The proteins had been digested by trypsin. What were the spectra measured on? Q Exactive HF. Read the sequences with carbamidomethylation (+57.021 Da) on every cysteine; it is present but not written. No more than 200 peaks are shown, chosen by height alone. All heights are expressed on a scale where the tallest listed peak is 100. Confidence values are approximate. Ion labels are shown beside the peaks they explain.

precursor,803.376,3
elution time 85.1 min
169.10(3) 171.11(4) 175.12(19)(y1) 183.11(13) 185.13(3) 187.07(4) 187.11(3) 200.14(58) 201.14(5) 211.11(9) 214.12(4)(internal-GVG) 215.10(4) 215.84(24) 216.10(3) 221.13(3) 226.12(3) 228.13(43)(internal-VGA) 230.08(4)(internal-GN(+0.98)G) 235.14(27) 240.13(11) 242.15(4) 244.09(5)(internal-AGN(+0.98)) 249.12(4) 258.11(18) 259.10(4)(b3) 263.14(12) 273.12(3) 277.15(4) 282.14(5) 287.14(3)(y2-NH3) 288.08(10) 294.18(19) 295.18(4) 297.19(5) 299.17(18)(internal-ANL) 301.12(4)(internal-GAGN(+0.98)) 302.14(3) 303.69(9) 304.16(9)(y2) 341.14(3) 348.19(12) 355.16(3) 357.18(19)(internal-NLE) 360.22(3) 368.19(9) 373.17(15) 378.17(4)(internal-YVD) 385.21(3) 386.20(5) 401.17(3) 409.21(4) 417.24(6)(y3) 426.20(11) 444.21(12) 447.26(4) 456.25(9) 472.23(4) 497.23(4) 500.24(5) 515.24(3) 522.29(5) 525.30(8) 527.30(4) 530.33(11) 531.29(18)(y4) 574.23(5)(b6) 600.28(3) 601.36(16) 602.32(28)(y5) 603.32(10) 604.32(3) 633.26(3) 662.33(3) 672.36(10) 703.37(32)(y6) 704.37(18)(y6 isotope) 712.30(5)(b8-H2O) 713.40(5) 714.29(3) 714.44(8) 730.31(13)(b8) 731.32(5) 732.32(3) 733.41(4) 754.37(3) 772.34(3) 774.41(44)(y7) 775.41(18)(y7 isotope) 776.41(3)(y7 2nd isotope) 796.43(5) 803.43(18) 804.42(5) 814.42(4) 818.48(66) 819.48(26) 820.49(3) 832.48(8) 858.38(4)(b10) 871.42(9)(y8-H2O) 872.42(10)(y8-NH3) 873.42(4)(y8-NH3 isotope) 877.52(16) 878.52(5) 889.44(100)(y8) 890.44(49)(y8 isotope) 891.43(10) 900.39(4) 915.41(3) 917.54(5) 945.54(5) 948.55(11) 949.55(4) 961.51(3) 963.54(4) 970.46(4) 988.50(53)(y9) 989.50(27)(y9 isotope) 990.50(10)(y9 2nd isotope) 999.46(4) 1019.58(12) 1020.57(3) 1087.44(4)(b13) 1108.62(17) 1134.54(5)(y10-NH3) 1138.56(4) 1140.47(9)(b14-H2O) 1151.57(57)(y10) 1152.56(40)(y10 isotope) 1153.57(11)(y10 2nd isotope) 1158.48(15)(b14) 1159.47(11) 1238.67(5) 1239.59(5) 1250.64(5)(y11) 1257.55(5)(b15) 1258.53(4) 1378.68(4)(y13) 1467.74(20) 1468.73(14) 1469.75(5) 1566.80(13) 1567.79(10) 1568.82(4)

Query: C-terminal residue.
Arginine, symbol R.

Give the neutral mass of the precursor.
From (m/z − 1.00728) × 3 we get 2407.106 Da.

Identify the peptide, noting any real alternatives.
SGNPSMGVGAGN(+0.98)GAVYVDATANLER (95%)